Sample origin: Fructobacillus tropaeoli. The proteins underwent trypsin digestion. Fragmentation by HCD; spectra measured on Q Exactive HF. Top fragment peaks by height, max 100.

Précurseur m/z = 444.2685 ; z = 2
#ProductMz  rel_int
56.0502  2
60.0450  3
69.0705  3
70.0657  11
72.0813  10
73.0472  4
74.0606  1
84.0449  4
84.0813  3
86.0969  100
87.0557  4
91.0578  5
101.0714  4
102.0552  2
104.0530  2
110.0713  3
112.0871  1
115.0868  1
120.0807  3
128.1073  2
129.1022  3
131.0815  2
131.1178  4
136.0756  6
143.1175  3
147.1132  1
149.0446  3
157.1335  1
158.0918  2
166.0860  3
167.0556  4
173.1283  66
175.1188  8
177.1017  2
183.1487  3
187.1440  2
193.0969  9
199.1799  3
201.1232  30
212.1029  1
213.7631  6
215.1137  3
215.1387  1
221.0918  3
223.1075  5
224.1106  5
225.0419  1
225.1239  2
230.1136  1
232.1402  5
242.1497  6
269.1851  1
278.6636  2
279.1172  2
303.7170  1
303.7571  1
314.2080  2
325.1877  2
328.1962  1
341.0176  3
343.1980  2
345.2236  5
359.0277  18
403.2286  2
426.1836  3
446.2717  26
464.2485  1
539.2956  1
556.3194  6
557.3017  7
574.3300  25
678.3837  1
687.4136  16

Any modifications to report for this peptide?
None.

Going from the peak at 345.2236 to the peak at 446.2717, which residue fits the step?
A residue mass of 101.0477, that of threonine (T), matches the observed gap of 101.0481.

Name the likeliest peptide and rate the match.
SLIQTIGR
Match probability: 99%

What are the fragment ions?
175.1188 = y1 +R | 232.1402 = y2 +G | 345.2236 = y3 +I | 446.2717 = y4 +T | 574.3300 = y5 +Q | 687.4136 = y6 +I | 201.1232 = b2 +SL | 314.2080 = b3 +I | 158.0918 = y1-17 | 215.1137 = y2-17 | 328.1962 = y3-17 | 556.3194 = y5-18 | 557.3017 = y5-17 | 278.6636 = y5-18^2 | 60.0450 = a1 | 173.1283 = a2 | 187.1440 = internal-TI-28 | 212.1029 = internal-QT-18 | 215.1387 = internal-TI | 230.1136 = internal-QT | 242.1497 = internal-IQ | 325.1877 = internal-IQT-18 | 343.1980 = internal-IQT | 74.0606 = imm(T) | 84.0449 = imm(Q-17) | 86.0969 = imm(L/I) | 101.0714 = imm(Q) | 112.0871 = imm(R-17)

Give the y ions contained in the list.
y1, y2, y3, y4, y5 and y6.